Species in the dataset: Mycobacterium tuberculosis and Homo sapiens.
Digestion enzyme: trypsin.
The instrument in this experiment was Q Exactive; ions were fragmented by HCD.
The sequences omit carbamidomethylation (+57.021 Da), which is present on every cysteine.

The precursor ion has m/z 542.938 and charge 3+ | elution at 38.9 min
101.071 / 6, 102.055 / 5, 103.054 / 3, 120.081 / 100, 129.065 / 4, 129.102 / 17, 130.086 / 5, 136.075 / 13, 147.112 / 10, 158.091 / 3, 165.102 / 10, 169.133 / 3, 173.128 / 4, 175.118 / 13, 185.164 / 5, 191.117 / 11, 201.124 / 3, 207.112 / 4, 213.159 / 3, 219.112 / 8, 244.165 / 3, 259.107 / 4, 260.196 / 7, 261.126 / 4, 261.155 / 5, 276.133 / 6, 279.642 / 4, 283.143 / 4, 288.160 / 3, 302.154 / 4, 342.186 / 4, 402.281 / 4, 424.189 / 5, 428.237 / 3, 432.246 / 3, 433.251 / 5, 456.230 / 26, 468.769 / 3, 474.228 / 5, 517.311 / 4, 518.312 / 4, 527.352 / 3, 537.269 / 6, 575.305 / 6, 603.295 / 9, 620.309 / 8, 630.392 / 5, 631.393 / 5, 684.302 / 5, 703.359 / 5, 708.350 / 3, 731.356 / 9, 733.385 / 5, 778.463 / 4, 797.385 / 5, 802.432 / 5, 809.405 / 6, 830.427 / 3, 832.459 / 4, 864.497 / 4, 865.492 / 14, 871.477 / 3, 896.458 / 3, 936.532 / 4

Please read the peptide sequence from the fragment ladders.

A precursor at m/z 542.938 with charge 3+ means a neutral mass of 1625.792 Da.

y ions in order from the C-terminus, measured from water plus a proton (19.018):
y1 147.112: +128.094 = K
y2 261.155: +114.043 = N
y3 424.189: +163.034 = M(+31.99)
y4 537.269: +113.080 = L/I
y5 684.302: +147.033 = M(+15.99)
y6 797.385: +113.083 = L/I
y7 896.458: +99.073 = V
End of the y ladder to MH+: 730.34 = an open gap

b series, N-terminal end first, starting from the mass of a proton (1.007):
b ion 342.186: +341.179 = an open gap
b ion 456.230: +114.044 = N
b ion 603.295: +147.065 = F
b ion 731.356: +128.061 = Q
b ion 830.427: +99.071 = V

These steps get as far as [gap 341.179]NFQVLM(+15.99)LM(+31.99)NK, leaving the gaps open. Any L could be I.

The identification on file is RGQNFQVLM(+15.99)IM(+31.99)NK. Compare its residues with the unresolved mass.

RGQ accounts for the 341.179 gap (calc. 341.181).
The peptide's calculated mass is 1625.802 Da.

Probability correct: 0.90
Peak annotations: imm. Q 101.071 | imm. F 120.081 | y1-H2O 129.102 | y1-NH3 130.086 | y1 147.112 | int(VL-CO) 185.164 | int(VL) 213.159 | int(LM(+15.99)) 261.126 | y2 261.155 | int(FQ) 276.133 | b5++ 302.154 | b3 342.186 | y3 424.189 | a4 428.237 | b4 456.230 | y4 537.269 | a5 575.305 | b5 603.295 | y5-CH4SO 620.309 | y5 684.302 | a6 703.359 | b6 731.356 | y6-CH4SO 733.385 | y6 797.385 | a7 802.432 | b7 830.427 | y7-CH4SO 832.459 | y7 896.458